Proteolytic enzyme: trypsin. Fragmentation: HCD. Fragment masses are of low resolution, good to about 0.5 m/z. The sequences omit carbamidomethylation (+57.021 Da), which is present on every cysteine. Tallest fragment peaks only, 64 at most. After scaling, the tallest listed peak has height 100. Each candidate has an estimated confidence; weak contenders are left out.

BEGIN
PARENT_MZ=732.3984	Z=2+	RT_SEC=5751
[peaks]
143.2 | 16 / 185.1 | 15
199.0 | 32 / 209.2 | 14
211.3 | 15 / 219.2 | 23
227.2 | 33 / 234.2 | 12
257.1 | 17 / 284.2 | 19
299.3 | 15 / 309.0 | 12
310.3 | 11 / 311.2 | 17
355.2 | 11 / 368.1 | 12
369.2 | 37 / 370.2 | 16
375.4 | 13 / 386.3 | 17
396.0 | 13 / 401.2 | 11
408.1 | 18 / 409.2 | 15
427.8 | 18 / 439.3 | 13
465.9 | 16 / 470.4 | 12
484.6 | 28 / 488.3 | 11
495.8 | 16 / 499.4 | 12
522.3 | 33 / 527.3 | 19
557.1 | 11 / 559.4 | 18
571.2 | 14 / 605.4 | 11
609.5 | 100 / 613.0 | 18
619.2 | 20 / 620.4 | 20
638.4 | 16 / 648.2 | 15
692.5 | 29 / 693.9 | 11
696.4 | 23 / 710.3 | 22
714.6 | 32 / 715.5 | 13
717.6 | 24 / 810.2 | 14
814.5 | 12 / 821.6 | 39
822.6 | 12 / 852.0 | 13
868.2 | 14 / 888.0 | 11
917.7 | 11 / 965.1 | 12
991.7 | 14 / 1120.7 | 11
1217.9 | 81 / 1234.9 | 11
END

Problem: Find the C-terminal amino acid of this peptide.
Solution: Arginine (R).

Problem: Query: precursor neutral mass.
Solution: 1462.782 Da, the result of (m/z minus 1.00728) times 2.

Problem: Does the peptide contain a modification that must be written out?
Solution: Modifications to report: none.

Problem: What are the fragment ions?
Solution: y4 = 522.3 | y6 = 692.5 | y7 = 821.6 | y9 = 991.7 | y10 = 1120.7 | y11 = 1217.9 | y11^2 = 609.5 | a2 = 219.2 | y7+i = 822.6

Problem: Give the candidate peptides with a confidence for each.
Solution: FVPEGIEGIIAYR
Est. probability: 99%

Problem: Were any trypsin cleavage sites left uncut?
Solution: Zero.